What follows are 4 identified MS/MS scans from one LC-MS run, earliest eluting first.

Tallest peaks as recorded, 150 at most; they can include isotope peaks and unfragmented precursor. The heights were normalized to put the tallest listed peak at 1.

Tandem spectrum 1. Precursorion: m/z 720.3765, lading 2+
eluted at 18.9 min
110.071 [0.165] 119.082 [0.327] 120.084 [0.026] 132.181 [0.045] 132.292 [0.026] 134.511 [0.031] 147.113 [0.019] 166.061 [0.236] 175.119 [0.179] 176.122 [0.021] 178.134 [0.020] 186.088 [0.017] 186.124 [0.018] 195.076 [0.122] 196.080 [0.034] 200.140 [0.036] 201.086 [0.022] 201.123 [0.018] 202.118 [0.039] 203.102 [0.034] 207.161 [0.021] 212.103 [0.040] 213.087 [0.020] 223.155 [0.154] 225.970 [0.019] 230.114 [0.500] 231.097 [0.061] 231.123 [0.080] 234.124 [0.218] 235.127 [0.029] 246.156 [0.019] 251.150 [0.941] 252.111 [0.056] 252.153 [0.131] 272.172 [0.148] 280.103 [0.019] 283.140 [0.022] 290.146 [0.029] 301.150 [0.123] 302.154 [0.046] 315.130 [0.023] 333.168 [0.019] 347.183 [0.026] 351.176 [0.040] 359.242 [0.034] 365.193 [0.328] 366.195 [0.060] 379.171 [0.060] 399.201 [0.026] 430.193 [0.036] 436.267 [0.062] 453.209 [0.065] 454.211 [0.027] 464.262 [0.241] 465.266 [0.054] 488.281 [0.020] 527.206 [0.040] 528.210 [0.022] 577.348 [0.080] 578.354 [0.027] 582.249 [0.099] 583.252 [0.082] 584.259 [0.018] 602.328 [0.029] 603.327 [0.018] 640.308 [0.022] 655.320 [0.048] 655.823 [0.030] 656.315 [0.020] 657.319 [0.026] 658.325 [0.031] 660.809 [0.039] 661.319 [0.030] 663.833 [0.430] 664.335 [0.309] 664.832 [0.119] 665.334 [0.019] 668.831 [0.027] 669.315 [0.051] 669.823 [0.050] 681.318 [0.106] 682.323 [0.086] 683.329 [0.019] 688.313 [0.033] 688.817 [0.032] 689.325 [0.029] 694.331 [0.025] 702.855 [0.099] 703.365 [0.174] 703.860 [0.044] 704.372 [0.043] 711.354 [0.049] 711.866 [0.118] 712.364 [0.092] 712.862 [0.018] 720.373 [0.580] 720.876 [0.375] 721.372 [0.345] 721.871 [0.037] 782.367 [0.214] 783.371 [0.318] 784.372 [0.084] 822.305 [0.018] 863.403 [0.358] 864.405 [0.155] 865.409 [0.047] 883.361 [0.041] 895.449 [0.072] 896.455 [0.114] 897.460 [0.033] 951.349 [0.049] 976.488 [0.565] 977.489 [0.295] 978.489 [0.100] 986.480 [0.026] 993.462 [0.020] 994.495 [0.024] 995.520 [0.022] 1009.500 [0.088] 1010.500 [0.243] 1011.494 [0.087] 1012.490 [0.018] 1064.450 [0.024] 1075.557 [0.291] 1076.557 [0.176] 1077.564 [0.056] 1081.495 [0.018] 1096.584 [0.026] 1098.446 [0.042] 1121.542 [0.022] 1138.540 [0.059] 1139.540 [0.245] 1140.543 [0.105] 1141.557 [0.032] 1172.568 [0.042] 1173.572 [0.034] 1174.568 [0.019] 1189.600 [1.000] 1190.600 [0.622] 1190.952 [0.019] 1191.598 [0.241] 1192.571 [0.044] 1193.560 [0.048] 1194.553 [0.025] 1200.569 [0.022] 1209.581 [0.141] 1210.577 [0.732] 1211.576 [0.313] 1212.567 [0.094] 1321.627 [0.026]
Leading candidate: LHNVIC[Carbamidomethyl]TNELAR
Chance of being right: 99%
Molecular formula: C60H102N20O19S; Stretches of unproven order: C6-T7
Fragment assignments: [(175.119, "y1 +R"), (246.156, "y2 +A"), (359.242, "y3 +L"), (488.281, "y4 +E"), (602.328, "y5 +N"), (863.403, "y7 +C[Carbamidomethyl]T"), (976.488, "y8 +I"), (1075.557, "y9 +V"), (1189.600, "y10 +N"), (663.833, "y11++ +H"), (251.150, "b2 +LH"), (365.193, "b3 +N"), (464.262, "b4 +V"), (577.348, "b5 +I"), (1172.568, "y10-NH3"), (655.320, "y11-NH3++"), (347.183, "b3-H2O"), (223.155, "a2"), (436.267, "a4"), (711.866, "p-NH3++"), (720.373, "p++"), (252.111, "int(HN)"), (351.176, "int(HNV)"), (110.071, "immonium H"), (176.122, "y1 isotope"), (252.153, "b2 isotope"), (366.195, "b3 isotope"), (465.266, "b4 isotope"), (578.354, "b5 isotope"), (603.327, "y5 isotope"), (655.823, "y11-NH3++ isotope"), (664.335, "y11++ isotope"), (664.832, "y11++ 2nd isotope"), (665.334, "y11++ 3rd isotope"), (712.364, "p-NH3++ isotope"), (712.862, "p-NH3++ 2nd isotope"), (720.876, "p++ isotope"), (721.372, "p++ 2nd isotope"), (721.871, "p++ 3rd isotope"), (864.405, "y7 isotope"), (865.409, "y7 2nd isotope"), (977.489, "y8 isotope"), (978.489, "y8 2nd isotope"), (1076.557, "y9 isotope"), (1077.564, "y9 2nd isotope"), (1173.572, "y10-NH3 isotope"), (1174.568, "y10-NH3 2nd isotope"), (1190.600, "y10 isotope"), (1191.598, "y10 2nd isotope")]
Probably co-isolated: TQAENLTVEYDR (2+), giving b2 230.114, y2 290.146, b3 301.150, b4 430.193, y3 453.209, y4 582.249, b6 657.319, y5 681.318, y6 782.367, y7 895.449, b9 986.480, y8 1009.500, y9 1138.540, y10 1209.581

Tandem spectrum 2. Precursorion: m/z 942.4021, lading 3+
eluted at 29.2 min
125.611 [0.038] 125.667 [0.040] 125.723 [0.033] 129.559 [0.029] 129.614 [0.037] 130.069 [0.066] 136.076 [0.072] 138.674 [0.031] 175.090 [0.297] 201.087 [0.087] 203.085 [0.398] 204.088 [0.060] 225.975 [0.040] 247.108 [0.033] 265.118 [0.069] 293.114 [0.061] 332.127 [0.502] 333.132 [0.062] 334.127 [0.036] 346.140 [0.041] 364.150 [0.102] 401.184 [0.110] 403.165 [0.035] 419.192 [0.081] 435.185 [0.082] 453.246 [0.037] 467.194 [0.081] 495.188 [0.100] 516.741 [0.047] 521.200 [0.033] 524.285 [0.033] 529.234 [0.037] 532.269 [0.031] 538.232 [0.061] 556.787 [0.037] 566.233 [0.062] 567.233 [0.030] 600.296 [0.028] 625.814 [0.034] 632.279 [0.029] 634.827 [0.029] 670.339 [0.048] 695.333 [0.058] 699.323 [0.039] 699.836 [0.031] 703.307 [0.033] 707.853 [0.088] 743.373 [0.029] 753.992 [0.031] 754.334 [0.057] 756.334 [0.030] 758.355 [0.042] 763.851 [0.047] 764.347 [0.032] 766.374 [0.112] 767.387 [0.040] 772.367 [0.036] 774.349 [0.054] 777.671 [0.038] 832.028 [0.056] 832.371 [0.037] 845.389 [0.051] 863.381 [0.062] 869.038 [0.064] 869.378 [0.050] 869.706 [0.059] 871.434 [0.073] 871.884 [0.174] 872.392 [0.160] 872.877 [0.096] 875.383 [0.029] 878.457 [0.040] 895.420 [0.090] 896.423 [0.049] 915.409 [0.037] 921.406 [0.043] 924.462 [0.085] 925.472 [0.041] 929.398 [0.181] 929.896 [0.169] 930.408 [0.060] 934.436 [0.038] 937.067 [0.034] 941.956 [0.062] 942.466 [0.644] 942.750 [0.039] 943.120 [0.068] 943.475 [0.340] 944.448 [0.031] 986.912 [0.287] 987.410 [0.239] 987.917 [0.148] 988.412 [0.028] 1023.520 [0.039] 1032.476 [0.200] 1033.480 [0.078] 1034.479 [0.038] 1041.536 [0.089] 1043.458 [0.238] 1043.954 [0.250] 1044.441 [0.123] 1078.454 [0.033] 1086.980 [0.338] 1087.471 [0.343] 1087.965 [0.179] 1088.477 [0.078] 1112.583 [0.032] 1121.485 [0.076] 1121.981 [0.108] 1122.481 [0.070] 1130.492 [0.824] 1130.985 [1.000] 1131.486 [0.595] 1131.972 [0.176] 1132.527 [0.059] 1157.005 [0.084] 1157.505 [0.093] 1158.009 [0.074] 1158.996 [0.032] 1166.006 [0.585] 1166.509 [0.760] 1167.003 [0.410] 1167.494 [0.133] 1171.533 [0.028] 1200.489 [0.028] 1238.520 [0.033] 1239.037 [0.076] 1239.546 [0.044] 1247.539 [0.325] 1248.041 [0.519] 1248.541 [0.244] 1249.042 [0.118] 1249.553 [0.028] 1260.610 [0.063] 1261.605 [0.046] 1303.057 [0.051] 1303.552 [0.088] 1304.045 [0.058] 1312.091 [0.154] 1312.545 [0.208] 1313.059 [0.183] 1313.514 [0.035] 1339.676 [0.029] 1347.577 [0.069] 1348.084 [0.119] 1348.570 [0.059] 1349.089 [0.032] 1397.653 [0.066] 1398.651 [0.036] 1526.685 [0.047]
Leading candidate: MAEYASSLDDSEEHEVHEAYLRED
Chance of being right: 99%
Molecular formula: C118H173N31O48S; Stretches of unproven order: S11-E12, E15-V16, R22-D24
Fragment assignments: [(419.192, "y3 +RED"), (532.269, "y4 +L"), (695.333, "y5 +Y"), (766.374, "y6 +A"), (895.420, "y7 +E"), (1032.476, "y8 +H"), (516.741, "y8++"), (1260.610, "y10 +EV"), (1397.653, "y11 +H"), (699.323, "y11++"), (1526.685, "y12 +E"), (763.851, "y12++"), (871.884, "y14++ +SE"), (929.398, "y15++ +D"), (986.912, "y16++ +D"), (1043.458, "y17++ +L"), (1086.980, "y18++ +S"), (1130.492, "y19++ +S"), (1166.006, "y20++ +A"), (1247.539, "y21++ +Y"), (832.028, "y21+++"), (1347.577, "y23++ +AE"), (203.085, "b2 +MA"), (332.127, "b3 +E"), (495.188, "b4 +Y"), (566.233, "b5 +A"), (401.184, "y3-H2O"), (863.381, "y14-NH3++"), (1078.454, "y18-NH3++"), (1121.485, "y19-H2O++"), (1157.005, "y20-H2O++"), (1238.520, "y21-H2O++"), (1239.037, "y21-NH3++"), (1303.057, "y22-H2O++"), (1303.552, "y22-NH3++"), (175.090, "a2"), (467.194, "a4"), (538.232, "a5"), (201.087, "int(AE)"), (265.118, "int(EY-CO)"), (293.114, "int(EY)"), (346.140, "int(AEY-H2O)"), (364.150, "int(AEY)"), (435.185, "int(AEYA)"), (136.076, "immonium Y"), (204.088, "b2 isotope"), (333.132, "b3 isotope"), (567.233, "b5 isotope"), (764.347, "y12++ isotope"), (872.392, "y14++ isotope"), (896.423, "y7 isotope"), (929.896, "y15++ isotope"), (987.410, "y16++ isotope"), (987.917, "y16++ 2nd isotope"), (988.412, "y16++ 3rd isotope"), (1033.480, "y8 isotope"), (1034.479, "y8 2nd isotope"), (1043.954, "y17++ isotope"), (1121.981, "y19-H2O++ isotope"), (1122.481, "y19-H2O++ 2nd isotope"), (1130.985, "y19++ isotope"), (1131.486, "y19++ 2nd isotope"), (1157.505, "y20-H2O++ isotope"), (1158.009, "y20-H2O++ 2nd isotope"), (1166.509, "y20++ isotope"), (1167.003, "y20++ 2nd isotope"), (1239.546, "y21-NH3++ isotope"), (1248.041, "y21++ isotope"), (1248.541, "y21++ 2nd isotope"), (1249.042, "y21++ 3rd isotope"), (1261.605, "y10 isotope"), (1304.045, "y22-NH3++ isotope"), (1348.084, "y23++ isotope"), (1398.651, "y11 isotope")]

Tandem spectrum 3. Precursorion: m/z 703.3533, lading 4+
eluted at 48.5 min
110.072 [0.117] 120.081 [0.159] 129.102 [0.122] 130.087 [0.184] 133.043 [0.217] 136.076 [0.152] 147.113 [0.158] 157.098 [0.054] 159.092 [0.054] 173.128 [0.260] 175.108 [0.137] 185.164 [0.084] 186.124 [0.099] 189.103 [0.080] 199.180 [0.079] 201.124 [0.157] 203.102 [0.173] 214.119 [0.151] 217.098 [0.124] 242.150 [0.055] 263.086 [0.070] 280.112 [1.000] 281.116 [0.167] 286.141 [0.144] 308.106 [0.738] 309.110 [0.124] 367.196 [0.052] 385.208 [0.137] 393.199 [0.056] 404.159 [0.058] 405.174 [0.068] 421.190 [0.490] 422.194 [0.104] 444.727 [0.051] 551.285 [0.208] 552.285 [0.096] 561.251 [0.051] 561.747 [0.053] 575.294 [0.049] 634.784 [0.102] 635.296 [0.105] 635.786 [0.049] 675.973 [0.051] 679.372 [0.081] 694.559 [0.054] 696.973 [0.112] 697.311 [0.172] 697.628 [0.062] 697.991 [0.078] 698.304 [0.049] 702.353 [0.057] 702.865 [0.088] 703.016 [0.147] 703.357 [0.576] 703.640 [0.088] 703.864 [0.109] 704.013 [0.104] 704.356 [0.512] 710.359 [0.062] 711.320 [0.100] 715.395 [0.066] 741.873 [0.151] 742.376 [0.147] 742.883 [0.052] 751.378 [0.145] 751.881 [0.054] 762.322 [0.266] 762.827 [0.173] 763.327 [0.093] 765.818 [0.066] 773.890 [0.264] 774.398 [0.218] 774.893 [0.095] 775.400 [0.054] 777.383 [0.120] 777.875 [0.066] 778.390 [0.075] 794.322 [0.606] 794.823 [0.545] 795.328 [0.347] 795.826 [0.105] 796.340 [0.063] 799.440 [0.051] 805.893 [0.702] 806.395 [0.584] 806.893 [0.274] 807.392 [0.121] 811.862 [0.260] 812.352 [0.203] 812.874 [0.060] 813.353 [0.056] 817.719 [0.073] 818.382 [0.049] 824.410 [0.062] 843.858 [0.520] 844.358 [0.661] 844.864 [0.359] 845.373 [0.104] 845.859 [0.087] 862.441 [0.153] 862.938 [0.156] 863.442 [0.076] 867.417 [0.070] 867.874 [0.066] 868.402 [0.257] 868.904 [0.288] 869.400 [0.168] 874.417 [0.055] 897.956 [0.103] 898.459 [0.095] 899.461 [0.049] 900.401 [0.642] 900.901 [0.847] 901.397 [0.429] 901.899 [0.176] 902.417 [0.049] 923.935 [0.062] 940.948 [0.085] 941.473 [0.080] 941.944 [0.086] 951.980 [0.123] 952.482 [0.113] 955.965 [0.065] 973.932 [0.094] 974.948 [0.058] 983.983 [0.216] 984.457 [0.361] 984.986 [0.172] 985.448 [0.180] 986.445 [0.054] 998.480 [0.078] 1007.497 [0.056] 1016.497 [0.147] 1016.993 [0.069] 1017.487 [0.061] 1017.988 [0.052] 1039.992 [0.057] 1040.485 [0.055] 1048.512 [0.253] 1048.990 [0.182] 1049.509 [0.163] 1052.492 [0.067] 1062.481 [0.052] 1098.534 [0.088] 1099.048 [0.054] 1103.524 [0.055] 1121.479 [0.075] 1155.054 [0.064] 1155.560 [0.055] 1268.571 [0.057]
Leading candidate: TTTVVNVEGDALGAGILHHINQM[Oxidation]EM[Oxidation]K
Chance of being right: 90%
Molecular formula: C118H196N34O41S2; Stretches of unproven order: T3-V5, N6-V7, G9-D10, G15-H18, H19-M25
Fragment assignments: [(147.113, "y1 +K"), (1062.481, "y8"), (741.873, "y12++"), (777.383, "y13++ +A"), (805.893, "y14++ +G"), (862.441, "y15++ +L"), (575.294, "y15+++"), (897.956, "y16++ +A"), (983.983, "y18++ +GD"), (1048.512, "y19++ +E"), (1155.054, "y21++ +NV"), (203.102, "b2 +TT"), (715.395, "b7"), (1016.497, "b10 +EGD"), (129.102, "y1-H2O"), (130.087, "y1-NH3"), (405.174, "y3-H2O"), (794.322, "y6-H2O"), (951.980, "y18-CH4SO++"), (1039.992, "y19-NH3++"), (286.141, "b3-H2O"), (385.208, "b4-H2O"), (998.480, "b10-H2O"), (175.108, "a2"), (703.357, "p++++"), (242.150, "int(ALG)"), (110.072, "immonium H"), (742.376, "y12++ isotope"), (742.883, "y12++ 2nd isotope"), (795.328, "y6-H2O isotope"), (806.395, "y14++ isotope"), (806.893, "y14++ 2nd isotope"), (807.392, "y14++ 3rd isotope"), (862.938, "y15++ isotope"), (863.442, "y15++ 2nd isotope"), (898.459, "y16++ isotope"), (952.482, "y18-CH4SO++ isotope"), (1040.485, "y19-NH3++ isotope"), (1155.560, "y21++ isotope")]
Probably co-isolated: C[Carbamidomethyl]FLVGM[Oxidation]DFHC[Carbamidomethyl]LC[Carbamidomethyl]PSGYK (3+), giving b2 308.106, y3 367.196, b3 421.190, y5 551.285, y6 711.320

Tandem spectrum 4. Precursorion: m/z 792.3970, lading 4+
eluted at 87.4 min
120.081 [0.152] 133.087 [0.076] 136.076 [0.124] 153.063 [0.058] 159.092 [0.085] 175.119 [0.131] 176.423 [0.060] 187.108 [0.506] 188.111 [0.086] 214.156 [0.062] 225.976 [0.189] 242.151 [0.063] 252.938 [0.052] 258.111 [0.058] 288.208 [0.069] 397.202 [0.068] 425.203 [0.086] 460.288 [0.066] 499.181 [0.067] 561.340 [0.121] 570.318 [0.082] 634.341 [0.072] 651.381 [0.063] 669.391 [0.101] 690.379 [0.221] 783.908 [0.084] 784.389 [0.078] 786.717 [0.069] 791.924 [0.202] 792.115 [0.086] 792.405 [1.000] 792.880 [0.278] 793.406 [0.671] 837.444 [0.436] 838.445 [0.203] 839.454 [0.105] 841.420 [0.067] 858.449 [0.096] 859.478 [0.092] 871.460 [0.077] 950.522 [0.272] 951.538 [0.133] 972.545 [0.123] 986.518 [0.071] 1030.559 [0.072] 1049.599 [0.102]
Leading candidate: QILNTVSNDAEDQTAADLAM[Oxidation]VLFETATLR
Chance of being right: 90%
Molecular formula: C134H220N36O50S; Stretches of unproven order: Q1-I2, L3-T5, S7-A15, A16-L18, A19-M20, A26-T27
Fragment assignments: [(175.119, "y1 +R"), (288.208, "y2 +L"), (460.288, "y4 +AT"), (561.340, "y5 +T"), (690.379, "y6 +E"), (837.444, "y7 +F"), (950.522, "y8 +L"), (1049.599, "y9 +V"), (634.341, "y11++ +AM[Oxidation]"), (783.908, "y14++ +ADL"), (242.151, "b2 +QI"), (570.318, "b5 +LNT"), (669.391, "b6 +V"), (651.381, "b6-H2O"), (214.156, "a2"), (187.108, "int(VS)"), (120.081, "immonium F"), (188.111, "int(VS) isotope"), (838.445, "y7 isotope"), (839.454, "y7 2nd isotope")]

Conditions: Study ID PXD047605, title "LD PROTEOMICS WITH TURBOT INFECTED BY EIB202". The sample was taken from Scophthalmus maximus. Sample details: material: liver lipid droplets; time: 48 hours post-injection; treatment: PBS injection (control). Digest: trypsin. These are HCD spectra acquired on Q Exactive HF.